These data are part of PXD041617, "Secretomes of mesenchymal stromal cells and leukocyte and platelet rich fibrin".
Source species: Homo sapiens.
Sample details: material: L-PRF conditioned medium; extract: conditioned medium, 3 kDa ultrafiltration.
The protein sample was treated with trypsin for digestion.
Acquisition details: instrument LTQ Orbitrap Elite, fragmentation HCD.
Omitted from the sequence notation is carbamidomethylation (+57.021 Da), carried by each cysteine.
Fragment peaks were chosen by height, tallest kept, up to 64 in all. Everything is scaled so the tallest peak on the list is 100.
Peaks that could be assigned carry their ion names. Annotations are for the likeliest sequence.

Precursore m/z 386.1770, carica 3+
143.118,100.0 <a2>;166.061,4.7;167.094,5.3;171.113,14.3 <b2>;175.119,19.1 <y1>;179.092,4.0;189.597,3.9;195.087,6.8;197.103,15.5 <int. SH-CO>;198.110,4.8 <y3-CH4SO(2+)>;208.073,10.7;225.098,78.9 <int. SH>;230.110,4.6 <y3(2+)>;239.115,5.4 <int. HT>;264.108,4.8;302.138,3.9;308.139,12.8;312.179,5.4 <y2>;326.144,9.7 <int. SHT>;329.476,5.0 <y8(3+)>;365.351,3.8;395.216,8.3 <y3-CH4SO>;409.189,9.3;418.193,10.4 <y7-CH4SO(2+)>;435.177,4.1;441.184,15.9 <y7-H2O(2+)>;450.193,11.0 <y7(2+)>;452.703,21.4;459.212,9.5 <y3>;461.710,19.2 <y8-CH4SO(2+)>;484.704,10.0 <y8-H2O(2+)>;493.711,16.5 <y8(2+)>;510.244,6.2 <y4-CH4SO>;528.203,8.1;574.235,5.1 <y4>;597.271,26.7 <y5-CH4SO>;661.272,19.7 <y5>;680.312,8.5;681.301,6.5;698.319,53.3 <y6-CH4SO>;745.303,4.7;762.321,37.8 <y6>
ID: AVSHTSDM(ox)HR
Assignment confidence: 98%
Could also be: none in contention
Elemental formula: C45H73N17O17S
Calculated mass: 1155.5091 Da
Error: +0.1 ppm
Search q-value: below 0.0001
Protein's organism: Homo sapiens
Precursor neutral mass: 1155.509 Da
Residues whose order the peaks leave open: A1-V2